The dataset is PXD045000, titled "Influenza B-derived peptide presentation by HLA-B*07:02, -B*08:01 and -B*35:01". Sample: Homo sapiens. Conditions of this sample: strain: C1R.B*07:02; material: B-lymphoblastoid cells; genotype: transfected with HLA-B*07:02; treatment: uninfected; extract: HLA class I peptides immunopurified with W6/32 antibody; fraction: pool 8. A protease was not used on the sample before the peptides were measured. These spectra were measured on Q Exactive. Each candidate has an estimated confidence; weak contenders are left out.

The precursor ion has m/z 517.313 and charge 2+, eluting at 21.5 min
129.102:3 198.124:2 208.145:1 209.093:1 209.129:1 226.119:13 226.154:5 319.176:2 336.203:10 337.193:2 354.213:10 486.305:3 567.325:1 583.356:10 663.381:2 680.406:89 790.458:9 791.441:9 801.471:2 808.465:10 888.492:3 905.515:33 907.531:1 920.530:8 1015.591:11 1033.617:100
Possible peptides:
1. KPQPPPRTL (secure)
Modifications: none; Molecular formula: C47H80N14O12; Monoisotopic mass: 1032.6080 Da; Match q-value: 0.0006; Protein's organism: Homo sapiens; Measured neutral mass: 1032.611 Da; Order not fixed by the main ion series: P6-R7, T8-L9
Annotation:
internal PQ-CO: 198.124
b2-H2O: 208.145
b2-NH3: 209.129
internal PQ: 226.119
b2: 226.154
b3-H2O: 336.203
b3: 354.213
y4: 486.305
y5: 583.356
y6-NH3: 663.381
y6: 680.406
y7-H2O: 790.458
y7-NH3: 791.441
b7: 801.471
y7: 808.465
y8-NH3: 888.492
y8: 905.515
p: 1033.617